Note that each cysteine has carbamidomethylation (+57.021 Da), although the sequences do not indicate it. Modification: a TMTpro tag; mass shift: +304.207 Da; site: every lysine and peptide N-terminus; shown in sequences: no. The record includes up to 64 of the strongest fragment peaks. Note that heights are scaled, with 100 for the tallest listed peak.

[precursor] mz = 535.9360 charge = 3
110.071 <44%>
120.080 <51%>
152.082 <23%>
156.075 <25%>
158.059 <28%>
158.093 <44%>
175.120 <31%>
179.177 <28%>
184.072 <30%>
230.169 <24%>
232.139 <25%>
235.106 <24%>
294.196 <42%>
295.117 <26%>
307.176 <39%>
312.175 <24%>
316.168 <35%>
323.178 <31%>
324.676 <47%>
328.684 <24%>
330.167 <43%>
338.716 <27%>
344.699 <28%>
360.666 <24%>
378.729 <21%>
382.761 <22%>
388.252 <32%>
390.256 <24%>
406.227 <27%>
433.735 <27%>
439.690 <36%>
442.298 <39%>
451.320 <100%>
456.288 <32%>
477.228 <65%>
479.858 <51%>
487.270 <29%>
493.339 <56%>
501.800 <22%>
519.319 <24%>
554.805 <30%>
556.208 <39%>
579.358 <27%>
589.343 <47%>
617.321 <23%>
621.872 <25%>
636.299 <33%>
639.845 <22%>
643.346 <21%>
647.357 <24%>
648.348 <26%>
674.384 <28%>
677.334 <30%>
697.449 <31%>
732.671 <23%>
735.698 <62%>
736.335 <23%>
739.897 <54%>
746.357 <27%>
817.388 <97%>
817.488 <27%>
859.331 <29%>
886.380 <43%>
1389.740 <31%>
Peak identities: 110.071 is imm. H | 120.080 is imm. F | 158.093 is y1-17 | 175.120 is y1 | 232.139 is y2 | 360.666 is y6^2 | 648.348 is a3 | 817.388 is y7
Call: M[Oxidation]SHLPPDFEGR - strong
PTMs: oxidation on M1
Calculated monoisotopic mass: 1604.7942 Da
Mass error: -5.0 ppm
Explained intensity: 16%
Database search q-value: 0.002
Organism: Homo sapiens
Neutral mass: 1604.786 Da
Residues whose order the peaks leave open: M1-L4, P6-E9

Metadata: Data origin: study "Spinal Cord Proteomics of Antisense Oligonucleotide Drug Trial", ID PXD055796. Species of origin: Homo sapiens. Conditions of this sample: run type: fraction series; material: spinal cord tissue; extract: high-pH reversed-phase peptide fraction; fraction: 54. The digestion used trypsin. Precursors were fragmented using HCD; instrument: Orbitrap Astral.